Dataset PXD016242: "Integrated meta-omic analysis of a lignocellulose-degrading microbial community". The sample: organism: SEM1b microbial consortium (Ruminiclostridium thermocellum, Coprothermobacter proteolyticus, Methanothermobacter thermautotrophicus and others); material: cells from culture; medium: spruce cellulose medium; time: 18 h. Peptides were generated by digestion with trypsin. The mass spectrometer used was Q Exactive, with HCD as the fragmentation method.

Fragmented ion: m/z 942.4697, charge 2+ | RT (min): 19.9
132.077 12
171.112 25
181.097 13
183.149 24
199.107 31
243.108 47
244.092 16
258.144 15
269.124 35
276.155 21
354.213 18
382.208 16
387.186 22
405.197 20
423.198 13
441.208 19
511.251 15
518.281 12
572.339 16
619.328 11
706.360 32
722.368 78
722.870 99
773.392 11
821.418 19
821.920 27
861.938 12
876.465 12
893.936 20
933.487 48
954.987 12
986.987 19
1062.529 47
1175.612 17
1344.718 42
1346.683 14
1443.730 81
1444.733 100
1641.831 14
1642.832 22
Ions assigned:
276.155: y2
405.197: y3
518.281: y4
619.328: y5
706.360: y6
876.465: y8
933.487: y9
1062.529: y10
1175.612: y11
1346.683: y13
1443.730: y14
722.368: y14^2
1641.831: y16
821.418: y16^2
243.108: b3
441.208: b5
258.144: y2-18
387.186: y3-18
423.198: b5-18
171.112: int(GI)
181.097: int(PT-18)
199.107: int(PT)
244.092: int(EGG)
269.124: int(PGN)
382.208: int(PGNI)
511.251: int(PGNIE)
722.870: y14^2+i
821.920: y16^2+i
1444.733: y14+i
1642.832: y16+i
Putative peptide: GGQPTPGNIEGGISTIEEK [99%]
Mass error: -1.3 ppm; Intensity explained: 83%; Source protein: Altronate dehydratase (Anamo_1325, I4BXC7); Position in protein: 228-246; Protein's organism: Acetomicrobium mobile; Neutral mass: 1882.925 Da; Residues whose order the peaks leave open: G1-Q3, P4-T5, G7-N8, G12-I13, E18-K19